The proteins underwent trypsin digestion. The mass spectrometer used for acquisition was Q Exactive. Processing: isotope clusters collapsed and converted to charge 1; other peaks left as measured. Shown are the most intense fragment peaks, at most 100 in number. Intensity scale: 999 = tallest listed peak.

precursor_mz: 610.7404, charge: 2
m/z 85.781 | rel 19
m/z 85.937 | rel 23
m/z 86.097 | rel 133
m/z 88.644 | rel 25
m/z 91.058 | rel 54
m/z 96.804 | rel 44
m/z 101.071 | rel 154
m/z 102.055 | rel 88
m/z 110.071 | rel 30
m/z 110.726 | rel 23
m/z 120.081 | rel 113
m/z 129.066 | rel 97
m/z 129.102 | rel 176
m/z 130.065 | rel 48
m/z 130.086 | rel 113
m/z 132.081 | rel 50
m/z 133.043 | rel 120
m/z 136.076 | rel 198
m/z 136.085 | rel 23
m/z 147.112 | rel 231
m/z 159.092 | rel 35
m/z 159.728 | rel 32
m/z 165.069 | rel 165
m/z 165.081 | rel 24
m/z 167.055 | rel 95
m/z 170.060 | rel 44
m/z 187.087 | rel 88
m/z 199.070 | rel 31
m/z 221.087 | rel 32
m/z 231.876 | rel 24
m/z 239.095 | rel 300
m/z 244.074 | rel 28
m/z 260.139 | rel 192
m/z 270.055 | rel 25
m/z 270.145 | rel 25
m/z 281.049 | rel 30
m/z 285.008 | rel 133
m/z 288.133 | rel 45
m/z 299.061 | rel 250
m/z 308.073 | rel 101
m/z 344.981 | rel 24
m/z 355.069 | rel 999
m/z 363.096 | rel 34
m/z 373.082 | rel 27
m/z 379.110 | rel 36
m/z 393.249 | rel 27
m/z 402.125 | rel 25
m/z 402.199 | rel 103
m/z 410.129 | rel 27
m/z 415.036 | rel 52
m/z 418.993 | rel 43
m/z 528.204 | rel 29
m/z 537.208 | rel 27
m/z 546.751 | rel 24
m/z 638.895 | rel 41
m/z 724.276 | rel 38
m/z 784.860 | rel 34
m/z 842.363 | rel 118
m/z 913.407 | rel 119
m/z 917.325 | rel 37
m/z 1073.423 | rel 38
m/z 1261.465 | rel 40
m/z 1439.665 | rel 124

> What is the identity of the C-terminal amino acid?
The residue is lysine (K).

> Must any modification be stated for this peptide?
Yes; oxidation on M1, carbamidomethylation on C2 and carbamidomethylation on C6.

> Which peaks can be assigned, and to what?
y1 147.112; y3 393.249; y7 842.363; y8 913.407; b2 308.073; b3 379.110; y1-18 129.102; y1-17 130.086; b2-64 244.074; immonium F 120.081; immonium C(cam) 133.043

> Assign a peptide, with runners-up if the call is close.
{"M(+15.99)C(+57.02)ASSC(+57.02)DFVK": "99%"}

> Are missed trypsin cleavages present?
Count: 0.

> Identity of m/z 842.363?
The ion at m/z 842.363 is y7, corresponding to the last 7 residues (SSCDFVK), charge 1+.

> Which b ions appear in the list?
b2 and b3.